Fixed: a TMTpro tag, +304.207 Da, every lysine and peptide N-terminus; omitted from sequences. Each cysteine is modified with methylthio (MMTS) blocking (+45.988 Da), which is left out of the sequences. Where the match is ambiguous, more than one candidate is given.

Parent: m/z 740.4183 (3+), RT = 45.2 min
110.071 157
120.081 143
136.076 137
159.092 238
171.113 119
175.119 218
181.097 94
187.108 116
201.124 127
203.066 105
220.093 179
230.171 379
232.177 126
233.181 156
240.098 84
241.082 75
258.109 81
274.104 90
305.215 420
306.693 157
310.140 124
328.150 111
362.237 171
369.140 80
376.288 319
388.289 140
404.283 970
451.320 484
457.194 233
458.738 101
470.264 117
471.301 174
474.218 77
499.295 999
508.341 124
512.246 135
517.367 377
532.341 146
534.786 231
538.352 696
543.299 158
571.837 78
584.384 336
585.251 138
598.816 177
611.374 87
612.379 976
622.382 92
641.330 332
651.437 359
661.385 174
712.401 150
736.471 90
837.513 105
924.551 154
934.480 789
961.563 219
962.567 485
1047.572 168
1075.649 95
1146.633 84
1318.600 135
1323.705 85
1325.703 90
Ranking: {"GHIPTEEQVSWLSK": "good"}
PTMs: only the fixed ones | Chemical formula: C88[13C]14H161N21[15N]4O29 | Theoretical neutral mass: 2218.2243 Da | Share of listed intensity explained: 45% | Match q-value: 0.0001 | Protein match: Citrate synthase, mitochondrial (CS, O75390) | Residues the ladder does not order: P4-E6
Peak identities:
110.071 157 imm H
120.081 143 unassigned
136.076 137 unassigned
159.092 238 imm W
171.113 119 unassigned
175.119 218 unassigned
181.097 94 unassigned
187.108 116 unassigned
201.124 127 unassigned
203.066 105 unassigned
220.093 179 unassigned
230.171 379 unassigned
232.177 126 unassigned
233.181 156 unassigned
240.098 84 unassigned
241.082 75 unassigned
258.109 81 unassigned
274.104 90 unassigned
305.215 420 tag ion
306.693 157 b3++
310.140 124 int PTE-H2O
328.150 111 int PTE
362.237 171 b1
369.140 80 unassigned
376.288 319 unassigned
388.289 140 unassigned
404.283 970 unassigned
451.320 484 y1
457.194 233 int PTEE
458.738 101 unassigned
470.264 117 b6++
471.301 174 a2
474.218 77 unassigned
499.295 999 b2
508.341 124 unassigned
512.246 135 unassigned
517.367 377 unassigned
532.341 146 unassigned
534.786 231 b7++
538.352 696 y2
543.299 158 unassigned
571.837 78 unassigned
584.384 336 a3
585.251 138 int PTEEQ
598.816 177 b8++
611.374 87 unassigned
612.379 976 b3
622.382 92 unassigned
641.330 332 unassigned
651.437 359 y3
661.385 174 unassigned
712.401 150 unassigned
736.471 90 unassigned
837.513 105 y4
924.551 154 y5
934.480 789 unassigned
961.563 219 unassigned
962.567 485 unassigned
1047.572 168 unassigned
1075.649 95 unassigned
1146.633 84 unassigned
1318.600 135 unassigned
1323.705 85 unassigned
1325.703 90 unassigned

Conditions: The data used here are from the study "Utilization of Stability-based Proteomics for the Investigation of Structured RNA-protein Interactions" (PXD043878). Species of origin: Homo sapiens. Conditions of this sample: strain: LNCaP; material: nuclear lysate. Digestion: trypsin. Acquired on Orbitrap Exploris 480 with HCD.